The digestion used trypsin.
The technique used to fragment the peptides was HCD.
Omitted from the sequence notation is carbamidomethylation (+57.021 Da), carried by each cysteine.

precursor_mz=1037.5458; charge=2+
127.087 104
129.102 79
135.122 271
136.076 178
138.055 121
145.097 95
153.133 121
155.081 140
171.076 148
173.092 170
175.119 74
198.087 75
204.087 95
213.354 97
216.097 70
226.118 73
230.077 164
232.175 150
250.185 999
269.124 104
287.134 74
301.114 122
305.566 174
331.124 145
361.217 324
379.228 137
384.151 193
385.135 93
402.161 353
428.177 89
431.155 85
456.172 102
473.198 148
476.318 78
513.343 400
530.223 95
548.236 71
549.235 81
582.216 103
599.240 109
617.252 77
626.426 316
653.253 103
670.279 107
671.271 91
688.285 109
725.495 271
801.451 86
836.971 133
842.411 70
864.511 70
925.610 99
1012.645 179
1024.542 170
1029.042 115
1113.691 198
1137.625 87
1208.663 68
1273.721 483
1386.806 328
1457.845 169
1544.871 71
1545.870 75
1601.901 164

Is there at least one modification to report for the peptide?
Yes, namely a heavy SILAC label on K17 and a heavy SILAC label on K20.

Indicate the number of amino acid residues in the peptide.
Residues: 20.

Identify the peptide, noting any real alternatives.
ATNDAGSALCTSSIVIK[Label:13C(6)]EPK[Label:13C(6)] (99%)

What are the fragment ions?
y2 at 250.185, y11 at 1273.721, y4 at 513.343, b4 at 402.161, y12 at 1386.806, y3-H2O at 361.217, y5 at 626.426, y1-H2O at 135.122, y6 at 725.495, y10 at 1113.691, b4-H2O at 384.151, y9 at 1012.645, b2 at 173.092, y13 at 1457.845, int(ND) at 230.077, y15 at 1601.901, y2-H2O at 232.175, b5 at 473.198, int(TND) at 331.124, b2-H2O at 155.081, y3 at 379.228, y16^2 at 836.971, int(NDA) at 301.114, y1 at 153.133, p-NH3^2 at 1029.042, b8 at 688.285, b7-H2O at 599.240, b8-H2O at 670.279, b3-H2O at 269.124, b5-NH3 at 456.172, y8 at 925.610, a2 at 145.097, b6 at 530.223, b4-NH3 at 385.135, y15^2 at 801.451, int(VIK[Label:13C(6)]E) at 476.318, b7 at 617.252, y14 M+1 at 1545.870, int(TN-H2O) at 198.087, b3 at 287.134, y14 at 1544.871, int(TN) at 216.097

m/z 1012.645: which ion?
The m/z 1012.645 peak is y9, meaning the last 9 residues (SSIVIKEPK), charge 1+.